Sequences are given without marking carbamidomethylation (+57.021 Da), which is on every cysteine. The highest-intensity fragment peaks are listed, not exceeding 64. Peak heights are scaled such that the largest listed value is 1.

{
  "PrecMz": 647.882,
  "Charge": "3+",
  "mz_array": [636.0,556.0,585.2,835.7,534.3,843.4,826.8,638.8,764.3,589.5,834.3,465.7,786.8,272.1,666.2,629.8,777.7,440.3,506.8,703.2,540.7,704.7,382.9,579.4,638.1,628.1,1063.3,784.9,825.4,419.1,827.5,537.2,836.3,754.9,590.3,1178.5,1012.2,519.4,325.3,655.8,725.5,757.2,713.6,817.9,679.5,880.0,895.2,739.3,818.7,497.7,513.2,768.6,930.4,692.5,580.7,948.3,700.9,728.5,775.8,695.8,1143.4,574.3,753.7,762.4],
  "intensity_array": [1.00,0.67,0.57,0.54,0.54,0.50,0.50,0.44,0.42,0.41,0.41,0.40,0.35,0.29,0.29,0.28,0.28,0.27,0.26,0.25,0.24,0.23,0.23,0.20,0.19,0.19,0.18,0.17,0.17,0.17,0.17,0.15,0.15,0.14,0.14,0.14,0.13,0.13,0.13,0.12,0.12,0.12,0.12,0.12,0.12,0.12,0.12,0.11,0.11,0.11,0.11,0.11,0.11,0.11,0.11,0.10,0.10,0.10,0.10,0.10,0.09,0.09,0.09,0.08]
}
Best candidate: SAGASYES(ph)DDDDDDM(ox)PR (99%)
Modified residues: phosphorylation on S8 and oxidation on M15
Chemical formula: C71H105N20O40PS
Calculated mass: 1940.6255 Da
Measured neutral mass: 1940.624 Da
Fragment assignments: b15^2+ = 835.7, y4 = 534.3, y15-H3PO4^2+ = 843.4, b15-H2O^2+ = 826.8, y10^2+ = 638.8, y6 = 764.3, b11^2+ = 589.5, b9-H2O^2+ = 465.7, b15-H3PO4^2+ = 786.8, y2 = 272.1, b7 = 666.2, y7^2+ = 440.3, y11^2+ = 703.2, b11-H3PO4^2+ = 540.7, b13^2+ = 704.7, y6^2+ = 382.9, b10 = 1063.3, y12^2+ = 784.9, y3 = 419.1, b6 = 537.2, b11 or y10-H3PO4 = 1178.5, y5^2+ = 325.3, b13-H3PO4^2+ = 655.8, y8^2+ = 497.7, b9 = 948.3, b14^2+ = 762.4

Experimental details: Sample details: organism: Chlamydomonas reinhardtii; material: cells; genotype: tar1-1 mutant; medium: photoautotrophic, nitrogen-deficient, air with 5% CO2. The peptides result from digestion with trypsin. Instrument: LTQ Orbitrap. Fragment tolerance: 0.5 m/z.